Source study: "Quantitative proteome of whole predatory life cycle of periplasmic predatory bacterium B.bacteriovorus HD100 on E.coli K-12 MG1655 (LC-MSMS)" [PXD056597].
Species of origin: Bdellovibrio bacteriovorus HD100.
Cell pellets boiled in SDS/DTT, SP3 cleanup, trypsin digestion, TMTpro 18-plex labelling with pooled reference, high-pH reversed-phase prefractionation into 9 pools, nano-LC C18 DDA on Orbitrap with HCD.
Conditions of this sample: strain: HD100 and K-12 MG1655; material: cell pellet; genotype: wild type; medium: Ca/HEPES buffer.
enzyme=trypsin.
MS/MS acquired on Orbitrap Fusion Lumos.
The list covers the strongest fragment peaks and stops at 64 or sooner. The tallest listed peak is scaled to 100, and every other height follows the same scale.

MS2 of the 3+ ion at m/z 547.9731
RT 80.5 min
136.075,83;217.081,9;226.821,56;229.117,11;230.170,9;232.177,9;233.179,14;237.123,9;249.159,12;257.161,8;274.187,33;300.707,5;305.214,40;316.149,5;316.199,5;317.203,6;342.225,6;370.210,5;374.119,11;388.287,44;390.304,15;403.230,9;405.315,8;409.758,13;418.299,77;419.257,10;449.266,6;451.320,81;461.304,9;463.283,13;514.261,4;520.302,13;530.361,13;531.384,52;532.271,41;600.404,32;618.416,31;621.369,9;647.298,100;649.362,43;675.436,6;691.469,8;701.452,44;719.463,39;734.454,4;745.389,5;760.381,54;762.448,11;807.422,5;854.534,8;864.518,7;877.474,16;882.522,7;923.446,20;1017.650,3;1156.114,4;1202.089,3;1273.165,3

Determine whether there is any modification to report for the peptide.
Yes (a TMTpro tag on the N-terminus).

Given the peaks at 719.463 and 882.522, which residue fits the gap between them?
Observed 163.059, residue mass 163.063, matched to tyrosine (Y).

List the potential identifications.
1. [+304.2071]-LLSTYIDEEVR (prob. 99%)

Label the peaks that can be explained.
- 647.298: y5
- 136.075: immonium Y
- 418.299: b1
- 760.381: y6
- 531.384: b2
- 701.452: b4-H2O
- 532.271: y4
- 305.214: intact tag
- 719.463: b4
- 274.187: y2
- 600.404: b3-H2O
- 618.416: b3
- 923.446: y7
- 390.304: a1
- 229.117: int ID
- 374.119: int DEE
- 403.230: y3
- 257.161: y2-NH3
- 854.534: a5
- 691.469: a4
- 882.522: b5
- 864.518: b5-H2O
- 514.261: y4-H2O